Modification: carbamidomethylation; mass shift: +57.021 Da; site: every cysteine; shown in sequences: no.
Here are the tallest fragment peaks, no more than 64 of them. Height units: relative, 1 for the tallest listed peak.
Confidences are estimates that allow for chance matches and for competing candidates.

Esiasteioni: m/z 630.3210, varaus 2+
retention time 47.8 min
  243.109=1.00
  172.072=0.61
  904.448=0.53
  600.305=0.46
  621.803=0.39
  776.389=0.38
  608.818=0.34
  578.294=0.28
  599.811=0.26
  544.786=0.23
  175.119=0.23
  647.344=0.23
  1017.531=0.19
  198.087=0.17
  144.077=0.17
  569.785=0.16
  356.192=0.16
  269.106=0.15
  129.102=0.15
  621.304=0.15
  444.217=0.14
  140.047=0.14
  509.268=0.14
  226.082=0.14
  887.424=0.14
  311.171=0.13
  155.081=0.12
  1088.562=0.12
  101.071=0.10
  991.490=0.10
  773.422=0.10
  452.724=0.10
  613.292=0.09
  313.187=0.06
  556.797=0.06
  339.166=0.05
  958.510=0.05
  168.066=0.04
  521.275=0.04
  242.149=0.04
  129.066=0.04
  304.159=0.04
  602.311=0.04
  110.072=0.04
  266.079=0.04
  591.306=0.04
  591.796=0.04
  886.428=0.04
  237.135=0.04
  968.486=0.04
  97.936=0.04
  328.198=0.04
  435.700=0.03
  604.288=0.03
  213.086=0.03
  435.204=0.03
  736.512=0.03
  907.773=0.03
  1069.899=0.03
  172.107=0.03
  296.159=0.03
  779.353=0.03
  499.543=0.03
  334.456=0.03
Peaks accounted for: 175.119 y1 | 304.159 y2 | 647.344 y5 | 776.389 y6 | 904.448 y7 | 452.724 y7²⁺ | 1017.531 y8 | 509.268 y8²⁺ | 1088.562 y9 | 544.786 y9²⁺ | 172.072 b1 | 243.109 b2 | 356.192 b3 | 613.292 b5 | 886.428 y7-H2O | 887.424 y7-NH3 | 444.217 y7-NH3²⁺ | 226.082 b2-NH3 | 339.166 b3-NH3 | 144.077 a1 | 328.198 a3 | 621.803 parent-NH3²⁺ | 242.149 internal-LQ | 313.187 internal-ALQ | 101.071 imm(Q)
Best hit: (carb)-QALQETNKER
Assignment confidence: probable, 90%
Mods: carbamylation on the N-terminus; Chemical formula: C50H86N18O20; Monoisotopic mass: 1258.6266 Da; Error: +0.7 ppm; Matched intensity: 60%; Cleavages seen: 7 of 9; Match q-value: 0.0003; Measured neutral mass: 1258.627 Da; Order taken from the database: T6-K8

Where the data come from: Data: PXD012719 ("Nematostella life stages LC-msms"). This one is from Nematostella vectensis. Cleavage enzyme: trypsin. How were the spectra acquired? On Q Exactive, using HCD.